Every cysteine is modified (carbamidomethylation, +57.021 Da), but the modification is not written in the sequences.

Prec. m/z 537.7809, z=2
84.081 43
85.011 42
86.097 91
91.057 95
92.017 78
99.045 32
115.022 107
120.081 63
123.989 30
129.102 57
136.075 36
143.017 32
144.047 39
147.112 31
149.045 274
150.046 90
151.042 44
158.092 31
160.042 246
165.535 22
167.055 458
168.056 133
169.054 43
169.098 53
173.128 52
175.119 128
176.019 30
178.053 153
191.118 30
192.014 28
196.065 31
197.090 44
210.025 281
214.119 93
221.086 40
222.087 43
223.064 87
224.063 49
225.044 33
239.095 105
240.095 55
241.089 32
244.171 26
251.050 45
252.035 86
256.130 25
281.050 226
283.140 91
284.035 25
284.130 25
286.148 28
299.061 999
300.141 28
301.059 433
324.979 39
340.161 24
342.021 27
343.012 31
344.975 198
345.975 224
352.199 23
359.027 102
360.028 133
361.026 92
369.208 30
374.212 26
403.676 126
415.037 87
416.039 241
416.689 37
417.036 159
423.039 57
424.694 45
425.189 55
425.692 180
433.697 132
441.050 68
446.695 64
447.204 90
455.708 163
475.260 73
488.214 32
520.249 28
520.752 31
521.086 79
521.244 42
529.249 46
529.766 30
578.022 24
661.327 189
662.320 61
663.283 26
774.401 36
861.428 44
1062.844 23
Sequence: VNSLGETAQR, 90%
Mods: none; Calculated mass: 1073.5465 Da; Precursor error: +0.7 ppm; Backbone bonds with an ion: 6 of 9; From protein: Spectrin alpha chain, non-erythrocytic 1 (Sptan1, P16546); Protein's organism: Mus musculus
Peak identities: 86.097 is imm L/I, 158.092 is y1-NH3+, 175.119 is y1+, 197.090 is b2-NH3+, 214.119 is b2+, 283.140 is b3-H2O+, 284.130 is b3-NH3+, 286.148 is y2-NH3+, 374.212 is y3+, 475.260 is y4+, 661.327 is y6+, 774.401 is y7+, 861.428 is y8+

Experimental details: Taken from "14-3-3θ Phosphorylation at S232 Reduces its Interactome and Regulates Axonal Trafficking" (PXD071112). The sample was sourced from Mus musculus. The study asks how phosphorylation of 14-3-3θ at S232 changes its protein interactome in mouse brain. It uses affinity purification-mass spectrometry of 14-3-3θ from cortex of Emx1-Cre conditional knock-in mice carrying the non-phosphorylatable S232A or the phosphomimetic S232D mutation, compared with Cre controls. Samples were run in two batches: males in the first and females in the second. Sample details: material: cerebral cortex; genotype: Cre control; sex: male; time: 3 months of age; extract: anti-14-3-3θ immunoprecipitation. Digestion was done with trypsin. The peptide ions were fragmented by HCD; the mass spectrometer was LTQ Orbitrap Velos.